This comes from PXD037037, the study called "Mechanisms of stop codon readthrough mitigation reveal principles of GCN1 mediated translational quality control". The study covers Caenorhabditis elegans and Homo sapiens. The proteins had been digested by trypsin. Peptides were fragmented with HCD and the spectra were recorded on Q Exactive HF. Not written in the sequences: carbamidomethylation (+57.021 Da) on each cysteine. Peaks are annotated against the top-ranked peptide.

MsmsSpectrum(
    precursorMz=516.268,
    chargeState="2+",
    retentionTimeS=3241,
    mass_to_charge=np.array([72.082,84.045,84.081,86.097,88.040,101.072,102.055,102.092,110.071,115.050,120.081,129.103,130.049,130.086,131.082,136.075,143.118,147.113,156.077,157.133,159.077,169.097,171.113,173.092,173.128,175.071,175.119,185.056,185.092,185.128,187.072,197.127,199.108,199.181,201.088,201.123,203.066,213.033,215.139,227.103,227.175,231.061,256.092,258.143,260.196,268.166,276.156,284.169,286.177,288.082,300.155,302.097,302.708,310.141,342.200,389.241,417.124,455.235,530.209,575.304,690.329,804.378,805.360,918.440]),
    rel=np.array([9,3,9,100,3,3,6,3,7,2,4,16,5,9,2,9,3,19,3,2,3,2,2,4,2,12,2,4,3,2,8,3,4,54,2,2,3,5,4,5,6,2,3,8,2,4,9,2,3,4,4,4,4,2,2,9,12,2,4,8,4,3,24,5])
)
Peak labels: 147.113 -> y1, 276.156 -> y2, 389.241 -> y3, 575.304 -> y5, 690.329 -> y6, 805.360 -> y7, 918.440 -> y8, 227.175 -> b2, 342.200 -> b3, 129.103 -> y1-18, 130.086 -> y1-17, 258.143 -> y2-18, 199.181 -> a2, 159.077 -> int GE-28, 187.072 -> int GE, 203.066 -> int DD-28, 231.061 -> int DD, 288.082 -> int DDG, 300.155 -> int GEI, 302.097 -> int DGE, 417.124 -> int DDGE, 84.045 -> immonium E-18, 84.081 -> immonium K-17, 86.097 -> immonium L/I, 88.040 -> immonium D, 102.055 -> immonium E
Call: LIDDGEIEK
Match probability: 0.99
Close rivals: n/a
Mods: none
Theoretical neutral mass: 1030.5183 Da
Explained intensity: 70%
Bond coverage: 7 of 8
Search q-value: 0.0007
Protein match: J domain-containing protein (dnj-23, Q22751)
Residues: 163-171
Protein's organism: Caenorhabditis elegans